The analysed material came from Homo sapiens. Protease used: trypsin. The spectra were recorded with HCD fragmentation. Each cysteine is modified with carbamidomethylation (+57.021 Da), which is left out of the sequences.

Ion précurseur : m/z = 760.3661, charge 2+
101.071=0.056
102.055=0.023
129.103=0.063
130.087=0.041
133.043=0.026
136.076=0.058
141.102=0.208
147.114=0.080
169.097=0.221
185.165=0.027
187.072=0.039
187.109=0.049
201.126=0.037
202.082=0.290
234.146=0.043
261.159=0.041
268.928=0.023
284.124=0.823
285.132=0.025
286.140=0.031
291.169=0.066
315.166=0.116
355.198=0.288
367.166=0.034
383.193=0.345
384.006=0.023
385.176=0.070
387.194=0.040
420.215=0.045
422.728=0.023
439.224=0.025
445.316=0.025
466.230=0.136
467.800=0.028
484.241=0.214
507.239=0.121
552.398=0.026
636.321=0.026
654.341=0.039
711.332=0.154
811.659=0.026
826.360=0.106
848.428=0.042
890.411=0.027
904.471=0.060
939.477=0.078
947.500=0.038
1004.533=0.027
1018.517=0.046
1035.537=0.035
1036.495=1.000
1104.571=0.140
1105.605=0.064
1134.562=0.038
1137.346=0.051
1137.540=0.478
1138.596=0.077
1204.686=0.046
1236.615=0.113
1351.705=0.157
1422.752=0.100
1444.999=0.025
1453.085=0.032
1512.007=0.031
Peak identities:
- y(1)+, 147.11
- y(2)+, 234.15
- y(3)+, 291.17
- y(4)+, 420.22
- y(5)+, 507.24
- y(7)+, 711.33
- y(8)+, 826.36
- y(10)+, 1036.50
- y(11)+, 1137.54
- y(12)+, 1236.62
- b(2)+, 169.10
- b(3)+, 284.12
- b(4)+, 383.19
- b(5)+, 484.24
- y(1)-H2O+, 129.10
- y(1)-NH3+, 130.09
- b(5)-H2O+, 466.23
- a(2)+, 141.10
- a(4)+, 355.20
- internal-AD, 187.07
- internal-VT, 201.13
- internal-ADV, 286.14
- immonium E, 102.06
Leading candidate: PADVTPLN[Deamidated]GFSEGSK
Estimated probability: 0.99
Chemical formula: C66H102N16O25 | Monoisotopic mass: 1518.7202 Da | Explained intensity: 68% | From protein: Microtubule-associated protein 1B (MAP1B, P46821) | Protein's organism: Homo sapiens | Measured neutral mass: 1518.718 Da | Order not fixed by the main ion series: P1-A2, P6-L7, G9-F10